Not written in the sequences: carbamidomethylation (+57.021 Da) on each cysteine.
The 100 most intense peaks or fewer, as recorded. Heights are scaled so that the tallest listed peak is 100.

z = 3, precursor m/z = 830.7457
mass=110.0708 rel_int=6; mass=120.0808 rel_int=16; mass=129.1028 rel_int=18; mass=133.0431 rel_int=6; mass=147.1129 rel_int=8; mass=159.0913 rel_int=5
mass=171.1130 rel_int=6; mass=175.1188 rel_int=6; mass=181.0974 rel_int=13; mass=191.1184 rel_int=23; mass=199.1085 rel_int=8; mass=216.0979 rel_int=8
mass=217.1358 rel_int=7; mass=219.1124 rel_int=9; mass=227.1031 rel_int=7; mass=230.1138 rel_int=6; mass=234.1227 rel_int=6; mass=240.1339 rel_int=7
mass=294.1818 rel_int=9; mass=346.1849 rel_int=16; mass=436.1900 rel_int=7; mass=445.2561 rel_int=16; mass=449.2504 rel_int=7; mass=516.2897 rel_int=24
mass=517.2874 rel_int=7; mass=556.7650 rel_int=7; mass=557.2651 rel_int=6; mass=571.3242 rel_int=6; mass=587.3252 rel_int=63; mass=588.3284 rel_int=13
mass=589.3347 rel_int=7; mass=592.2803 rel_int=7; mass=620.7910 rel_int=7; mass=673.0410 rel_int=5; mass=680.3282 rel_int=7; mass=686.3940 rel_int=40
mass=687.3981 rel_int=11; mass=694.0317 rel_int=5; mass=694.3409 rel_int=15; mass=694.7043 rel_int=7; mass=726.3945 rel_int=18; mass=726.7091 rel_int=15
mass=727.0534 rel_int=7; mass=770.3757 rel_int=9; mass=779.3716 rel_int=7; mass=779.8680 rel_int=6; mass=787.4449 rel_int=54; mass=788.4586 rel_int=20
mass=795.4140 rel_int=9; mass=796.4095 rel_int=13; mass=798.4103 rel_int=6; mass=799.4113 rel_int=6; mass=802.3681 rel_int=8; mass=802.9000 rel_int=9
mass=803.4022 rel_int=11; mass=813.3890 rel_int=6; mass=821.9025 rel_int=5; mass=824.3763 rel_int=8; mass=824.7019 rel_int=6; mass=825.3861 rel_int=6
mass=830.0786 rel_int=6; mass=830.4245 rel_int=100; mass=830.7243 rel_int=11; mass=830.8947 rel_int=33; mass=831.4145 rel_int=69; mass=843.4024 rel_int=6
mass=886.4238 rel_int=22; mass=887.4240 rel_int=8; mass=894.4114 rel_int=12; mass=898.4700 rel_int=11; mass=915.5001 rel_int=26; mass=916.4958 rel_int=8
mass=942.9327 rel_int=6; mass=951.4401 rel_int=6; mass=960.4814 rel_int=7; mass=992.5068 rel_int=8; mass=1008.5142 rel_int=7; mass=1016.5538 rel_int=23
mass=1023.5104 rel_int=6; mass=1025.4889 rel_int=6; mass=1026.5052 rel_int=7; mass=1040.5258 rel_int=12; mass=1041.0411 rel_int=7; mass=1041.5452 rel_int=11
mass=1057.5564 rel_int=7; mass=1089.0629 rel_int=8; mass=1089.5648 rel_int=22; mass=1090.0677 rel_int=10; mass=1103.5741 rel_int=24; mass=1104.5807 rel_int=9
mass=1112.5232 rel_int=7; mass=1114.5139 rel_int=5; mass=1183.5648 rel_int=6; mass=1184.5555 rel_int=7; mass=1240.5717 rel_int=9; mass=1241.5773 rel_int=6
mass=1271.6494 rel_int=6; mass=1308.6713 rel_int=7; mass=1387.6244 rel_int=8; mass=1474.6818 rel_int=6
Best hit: AFEKLHCPEAGFSTQTVAAVGNR
Confidence: 0.99
Mods: only the fixed ones
Elemental formula: C108H168N32O34S
Monoisotopic mass: 2489.2121 Da
Mass error: +1.3 ppm
Share of listed intensity explained: 51%
Precursor neutral mass: 2489.215 Da
Stretches of unproven order: A1-F2, E3-L5, P8-E9, G21-N22
Fragment assignments:
y6 587.3252
y8 787.4449
y7 686.3940
y9 915.5001
y11 1103.5741
y5 516.2897
a2 191.1184
y10 1016.5538
b7 886.4238
b6 726.3945
y4 445.2561
y3 346.1849
immonium F 120.0808
y6+i 588.3284
b16-NH3^2 894.4114
y9-NH3 898.4700
y7+i 687.3981
y16^2+i 803.4022
y11+i 1104.5807
y16^2 802.9000
b11 1240.5717
b2 219.1124
b12 1387.6244
internal-PE-CO 199.1085
y9+i 916.4958
b7+i 887.4240
y6+2i 589.3347
b10^2 592.2803
b11^2 620.7910
b9^2 556.7650
b9 1112.5232
b14-H2O^2 779.3716
internal-PE 227.1031
y9-H2O^2 449.2504
internal-VA 171.1130
immonium C(cam) 133.0431
b10 1183.5648
b9^2+i 557.2651
b14-H2O^2+i 779.8680
y1 175.1188
immonium H 110.0708
b15-H2O^2 843.4024
b5-H2O 571.3242
b11+i 1241.5773
b19^2 1023.5104
b4-NH3^2 230.1138
y18-NH3^2 942.9327
b13 1474.6818
y18^2 951.4401

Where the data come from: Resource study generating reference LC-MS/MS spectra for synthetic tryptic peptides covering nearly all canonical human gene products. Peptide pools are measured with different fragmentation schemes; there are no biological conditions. The sample: run type: standard. Fragmentation by HCD. These are synthetic peptides, not a digest.